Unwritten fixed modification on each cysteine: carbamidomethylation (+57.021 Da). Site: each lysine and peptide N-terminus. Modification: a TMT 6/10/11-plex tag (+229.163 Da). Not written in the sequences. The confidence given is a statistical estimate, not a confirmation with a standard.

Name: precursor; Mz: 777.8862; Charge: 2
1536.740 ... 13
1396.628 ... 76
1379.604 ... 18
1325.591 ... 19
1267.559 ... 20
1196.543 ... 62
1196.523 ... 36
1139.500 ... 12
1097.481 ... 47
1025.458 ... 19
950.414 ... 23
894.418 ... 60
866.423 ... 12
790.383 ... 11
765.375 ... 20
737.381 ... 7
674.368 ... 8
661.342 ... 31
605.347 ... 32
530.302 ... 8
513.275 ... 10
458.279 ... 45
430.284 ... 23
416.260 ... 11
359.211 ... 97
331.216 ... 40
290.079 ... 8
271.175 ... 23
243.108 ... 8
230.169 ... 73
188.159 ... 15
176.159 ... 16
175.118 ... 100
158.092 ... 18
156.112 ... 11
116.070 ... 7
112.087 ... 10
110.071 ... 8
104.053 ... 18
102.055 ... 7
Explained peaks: 175.118 (y1); 416.260 (y4); 530.302 (y5); 661.342 (y6); 790.383 (y7); 950.414 (y8); 1097.481 (y9); 1196.543 (y10); 359.211 (b1); 458.279 (b2); 605.347 (b3); 765.375 (b4); 894.418 (b5); 1025.458 (b6); 1139.500 (b7); 1196.523 (b8); 1267.559 (b9); 158.092 (y1-NH3); 271.175 (y2-NH3); 513.275 (y5-NH3); 331.216 (a1); 430.284 (a2); 737.381 (a4); 866.423 (a5); 243.108 (int(NGA)); 290.079 (int(CE)); 102.055 (Imm-E); 104.053 (Imm-M); 112.087 (Imm-R-NH3); 230.169 (intact tag)
Putative peptide: EVFCEMNGALR
Match confidence: 99%
Modified residues: only the fixed ones | Formula: C63[13C]4H108N17[15N]O20S2 | Theoretical neutral mass: 1553.7533 Da | Mass error: +2.9 ppm | Intensity explained: 82% | Bond coverage: 10 of 10 | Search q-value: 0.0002 | Neutral mass: 1553.758 Da

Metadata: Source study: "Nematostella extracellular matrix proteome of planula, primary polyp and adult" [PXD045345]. Origin (species): Nematostella vectensis. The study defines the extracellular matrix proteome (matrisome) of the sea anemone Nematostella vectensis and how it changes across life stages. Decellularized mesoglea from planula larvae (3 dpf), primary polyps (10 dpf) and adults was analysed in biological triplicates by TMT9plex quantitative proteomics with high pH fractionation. Sample conditions: material: decellularized mesoglea (extracellular matrix). Protease used: trypsin. Mass spectrometer: Q Exactive.